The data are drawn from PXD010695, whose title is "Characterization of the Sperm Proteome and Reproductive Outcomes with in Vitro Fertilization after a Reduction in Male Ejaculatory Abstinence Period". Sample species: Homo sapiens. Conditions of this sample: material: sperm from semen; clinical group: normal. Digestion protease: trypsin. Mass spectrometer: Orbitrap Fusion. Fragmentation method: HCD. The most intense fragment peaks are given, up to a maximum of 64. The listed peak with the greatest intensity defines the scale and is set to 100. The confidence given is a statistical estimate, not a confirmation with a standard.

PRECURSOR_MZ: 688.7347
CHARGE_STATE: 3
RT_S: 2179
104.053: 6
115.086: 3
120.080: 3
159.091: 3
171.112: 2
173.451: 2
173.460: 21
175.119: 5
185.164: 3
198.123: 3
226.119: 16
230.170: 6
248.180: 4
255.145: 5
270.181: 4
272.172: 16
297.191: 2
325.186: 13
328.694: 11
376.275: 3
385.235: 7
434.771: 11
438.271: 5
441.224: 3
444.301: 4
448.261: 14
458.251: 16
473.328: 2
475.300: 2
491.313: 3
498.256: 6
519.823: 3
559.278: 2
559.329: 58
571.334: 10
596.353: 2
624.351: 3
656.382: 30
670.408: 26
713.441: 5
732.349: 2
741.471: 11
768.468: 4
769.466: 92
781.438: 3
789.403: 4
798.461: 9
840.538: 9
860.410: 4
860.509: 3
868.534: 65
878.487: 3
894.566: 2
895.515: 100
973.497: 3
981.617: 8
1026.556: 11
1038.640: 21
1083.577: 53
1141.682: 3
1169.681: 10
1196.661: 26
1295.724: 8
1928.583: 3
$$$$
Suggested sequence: [TMT6plex]-TLDPLVIGMPQVLWPR
Confidence: high, 99%
Other contenders: none
Chemical formula: C94[13C]4H159N22[15N]O23S
Explained intensity: 85%
Cleavages seen: 14 of 15
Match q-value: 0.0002
Protein match: Maestro heat-like repeat-containing protein family member 2B (MROH2B, Q7Z745)
Residues whose order the peaks leave open: T1-L2
Fragment assignments:
mz,ion
104.053,imm. M
159.091,imm. W
171.112,internal IG
175.119,y1
198.123,internal PQ-CO
226.119,internal PQ
230.170,tag ion
255.145,y2-NH3
270.181,internal VIG
272.172,y2
325.186,internal PQV
438.271,internal PQVL
441.224,y3-NH3
444.301,b2
448.261,y7^2
458.251,y3
559.329,b3
571.334,y4
624.351,internal PQVLW
656.382,b4
670.408,y5
741.471,a5
769.466,b5
781.438,y6-NH3
798.461,y6
840.538,a6
868.534,b6
878.487,y7-NH3
895.515,y7
981.617,b7
1026.556,y8
1038.640,b8
1083.577,y9
1141.682,a9
1169.681,b9
1196.661,y10
1295.724,y11